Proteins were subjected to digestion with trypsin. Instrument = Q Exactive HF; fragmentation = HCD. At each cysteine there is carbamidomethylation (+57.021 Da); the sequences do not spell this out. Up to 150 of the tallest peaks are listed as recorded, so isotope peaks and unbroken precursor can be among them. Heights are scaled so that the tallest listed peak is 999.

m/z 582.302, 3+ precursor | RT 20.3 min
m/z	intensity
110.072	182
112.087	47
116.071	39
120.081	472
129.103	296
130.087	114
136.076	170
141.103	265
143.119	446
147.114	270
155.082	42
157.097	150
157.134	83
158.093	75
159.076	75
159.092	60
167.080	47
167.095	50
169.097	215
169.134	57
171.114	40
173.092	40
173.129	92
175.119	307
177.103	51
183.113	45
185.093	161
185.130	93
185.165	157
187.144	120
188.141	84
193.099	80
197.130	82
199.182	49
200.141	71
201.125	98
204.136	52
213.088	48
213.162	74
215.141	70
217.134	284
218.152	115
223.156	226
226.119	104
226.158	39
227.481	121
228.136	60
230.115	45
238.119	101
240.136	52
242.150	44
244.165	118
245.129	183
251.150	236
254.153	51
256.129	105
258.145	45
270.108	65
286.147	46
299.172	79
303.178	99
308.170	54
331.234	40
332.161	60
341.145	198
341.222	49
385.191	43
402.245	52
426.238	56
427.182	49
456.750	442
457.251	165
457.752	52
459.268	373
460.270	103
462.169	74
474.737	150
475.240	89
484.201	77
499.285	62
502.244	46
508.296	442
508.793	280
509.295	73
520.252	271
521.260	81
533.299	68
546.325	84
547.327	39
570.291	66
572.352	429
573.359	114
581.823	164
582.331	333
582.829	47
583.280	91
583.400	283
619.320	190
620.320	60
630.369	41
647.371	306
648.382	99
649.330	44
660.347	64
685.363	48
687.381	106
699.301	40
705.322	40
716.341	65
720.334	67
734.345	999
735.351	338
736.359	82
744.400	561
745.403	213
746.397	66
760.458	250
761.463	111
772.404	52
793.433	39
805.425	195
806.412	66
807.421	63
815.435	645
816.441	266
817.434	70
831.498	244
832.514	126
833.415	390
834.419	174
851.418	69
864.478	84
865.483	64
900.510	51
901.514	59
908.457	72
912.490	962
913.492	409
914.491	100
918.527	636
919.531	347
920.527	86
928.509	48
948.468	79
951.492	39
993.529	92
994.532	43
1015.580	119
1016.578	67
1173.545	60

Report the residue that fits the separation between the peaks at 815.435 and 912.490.
Measured gap 97.055 versus residue mass 97.053: a match to proline (P).

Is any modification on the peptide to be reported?
No, none to report.

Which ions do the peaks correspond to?
y1 175.119, y3 303.178, y4 402.245, y5 459.268, y6 572.352, y7 687.381, y8 744.400, y9 815.435, y10 912.490, y10 2+ 456.750, b2 251.150, b3 308.170, b5 520.252, b6 619.320, b7 734.345, b8 833.415, b12 1173.545, y1-NH3 158.093, y3-NH3 286.147, b5-H2O 502.244, b7-H2O 716.341, a2 223.156, a8 805.425, int. GV-CO 129.103, int. PA-CO 141.103, int. IG-CO 143.119, int. GP 155.082, int. GV 157.097, int. PA 169.097, int. VP-CO 169.134, int. IG 171.114, int. PD-CO 185.093, int. VP 197.130, int. PD 213.088, int. PAG 226.119, int. VGA 228.136, int. GPD 270.108, int. PAGD 341.145, int. PDVD 427.182, immonium H 110.072, immonium R-NH3 112.087, y10 2+ isotope 457.251, y10 2+ 2nd isotope 457.752, y5 isotope 460.270, b5 isotope 521.260, y6 isotope 573.359, b6 isotope 620.320, b7 isotope 735.351, b7 2nd isotope 736.359, y8 isotope 745.403, y9 isotope 816.441, b8 isotope 834.419, y10 isotope 913.492, y10 2nd isotope 914.491

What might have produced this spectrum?
1) HIGPDVDVPAGDIGVGAR: 0.99

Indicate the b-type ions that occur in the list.
b2, b3, b5, b6, b7, b8 and b12.